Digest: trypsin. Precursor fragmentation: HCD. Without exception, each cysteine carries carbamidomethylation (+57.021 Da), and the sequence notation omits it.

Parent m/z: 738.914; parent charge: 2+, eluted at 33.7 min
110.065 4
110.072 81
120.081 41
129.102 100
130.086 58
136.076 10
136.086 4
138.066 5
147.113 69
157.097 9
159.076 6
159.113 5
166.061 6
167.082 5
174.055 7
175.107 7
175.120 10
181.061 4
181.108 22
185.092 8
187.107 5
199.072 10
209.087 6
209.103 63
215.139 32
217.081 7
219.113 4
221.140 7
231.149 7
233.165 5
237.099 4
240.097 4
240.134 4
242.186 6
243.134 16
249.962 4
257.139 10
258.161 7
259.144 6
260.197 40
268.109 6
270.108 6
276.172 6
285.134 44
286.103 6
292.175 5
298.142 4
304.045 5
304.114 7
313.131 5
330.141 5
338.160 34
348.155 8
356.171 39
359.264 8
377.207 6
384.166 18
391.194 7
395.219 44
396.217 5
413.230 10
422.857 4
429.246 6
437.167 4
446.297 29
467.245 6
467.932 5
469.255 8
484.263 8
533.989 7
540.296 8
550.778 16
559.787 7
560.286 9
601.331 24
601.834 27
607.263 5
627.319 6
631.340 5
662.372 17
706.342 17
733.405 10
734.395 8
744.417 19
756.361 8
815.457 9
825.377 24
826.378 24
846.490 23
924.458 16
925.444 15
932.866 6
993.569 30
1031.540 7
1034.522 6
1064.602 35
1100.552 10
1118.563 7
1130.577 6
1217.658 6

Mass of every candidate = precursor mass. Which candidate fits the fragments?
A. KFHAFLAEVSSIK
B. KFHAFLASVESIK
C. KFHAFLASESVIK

(C)
How many b and y ions match? 15 for A, 15 for B and 19 for C.

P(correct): 0.99
What each peak is: imm H 110.07, imm F 120.08, y1-H2O 129.10, y1-NH3 130.09, y1 147.11, int AS 159.08, int SV-CO 159.11, int HA-CO 181.11, int SV 187.11, int SE-H2O 199.07, int HA 209.10, int SE 217.08, int AF 219.11, y2-H2O 242.19, int FH-CO 257.14, b2-H2O 258.16, b2-NH3 259.14, y2 260.20, b2 276.17, int FH 285.13, int SES-H2O 286.10, int SES 304.11, int FHA 356.17, y3 359.26, b3-H2O 395.22, b3 413.23, y4 446.30, b4-NH3 467.25, int HAFL 469.26, b4 484.26, b10-H2O²⁺ 550.78, b10²⁺ 559.79, b10²⁺ 13C 560.29, y11²⁺ 601.33, y11²⁺ 13C 601.83, b5 631.34, y6 662.37, y7 733.41, b6 744.42, b7 815.46, y8 846.49, y9 993.57, b9 1031.54, y10 1064.60, b10-H2O 1100.55, b10 1118.56